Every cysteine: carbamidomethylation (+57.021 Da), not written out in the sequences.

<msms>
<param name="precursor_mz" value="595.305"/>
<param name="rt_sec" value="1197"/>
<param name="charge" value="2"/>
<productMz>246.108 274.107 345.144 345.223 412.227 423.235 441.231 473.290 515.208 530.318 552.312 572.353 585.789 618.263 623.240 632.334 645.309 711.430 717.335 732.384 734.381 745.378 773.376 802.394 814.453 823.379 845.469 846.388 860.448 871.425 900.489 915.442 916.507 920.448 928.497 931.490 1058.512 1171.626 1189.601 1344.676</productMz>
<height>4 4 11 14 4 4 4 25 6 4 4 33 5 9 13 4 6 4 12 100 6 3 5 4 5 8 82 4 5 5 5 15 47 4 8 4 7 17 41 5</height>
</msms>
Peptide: SGEALCVQGLR
Confidence: very strong, 99%
Modifications: only the fixed ones; Matched intensity: 70%; Backbone bonds with an ion: 6 of 10; Neutral mass: 1188.595 Da
Fragment assignments:
* 732.384 = y6
* 845.469 = y7
* 916.507 = y8
* 1189.601 = precursor
* 572.353 = y5
* 473.290 = y4
* 345.223 = y3
* 717.335 = b7
* 345.144 = b4
* 618.263 = b6
* 274.107 = b3
* 246.108 = a3
* 423.235 = y7++

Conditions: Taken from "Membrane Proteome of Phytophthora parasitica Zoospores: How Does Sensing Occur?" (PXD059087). The sample derives from Phytophthora nicotianae. Digestion: trypsin. Acquired on timsTOF Pro.